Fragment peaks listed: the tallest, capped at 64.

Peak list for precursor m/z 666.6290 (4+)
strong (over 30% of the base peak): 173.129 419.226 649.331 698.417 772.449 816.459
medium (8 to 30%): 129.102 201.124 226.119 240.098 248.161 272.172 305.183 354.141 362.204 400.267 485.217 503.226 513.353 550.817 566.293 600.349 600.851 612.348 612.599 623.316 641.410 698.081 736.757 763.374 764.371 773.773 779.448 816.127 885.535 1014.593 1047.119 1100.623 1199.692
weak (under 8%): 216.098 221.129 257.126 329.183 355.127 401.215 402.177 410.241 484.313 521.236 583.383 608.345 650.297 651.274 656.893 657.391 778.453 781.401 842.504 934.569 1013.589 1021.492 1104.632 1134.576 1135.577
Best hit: SIQQDPQAIKELLVSQIMQIKPR [0.99]
Modified residues: none | Monoisotopic mass: 2662.4840 Da | Error: +1.1 ppm | Species: Toxoplasma gondii | Neutral mass: 2662.487 Da | Order not shown by the fragments: S1-I2, Q4-D5, P6-L12, P22-R23
Assignments: 173.129 a_2, 201.124 b_2, 272.172 y_2, 329.183 b_3, 400.267 y_3, 410.241 internal PQAI, 484.313 internal IKEL, 513.353 y_4, 550.817 y_9++, 600.349 y_10++, 600.851 y_10++ iso1, 641.410 y_5, 656.893 y_11++, 657.391 y_11++ iso1, 698.081 y_18+++, 772.449 y_6, 885.535 y_7, 1013.589 y_8, 1100.623 y_9, 1199.692 y_10

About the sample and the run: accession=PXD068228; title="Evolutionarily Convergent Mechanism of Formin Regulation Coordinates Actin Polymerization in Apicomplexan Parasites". Origin (species): Toxoplasma gondii ME49. The sample: strain: ME49; extract: in-gel tryptic digest. Protease: trypsin. The experiment used Orbitrap Eclipse as its mass spectrometer.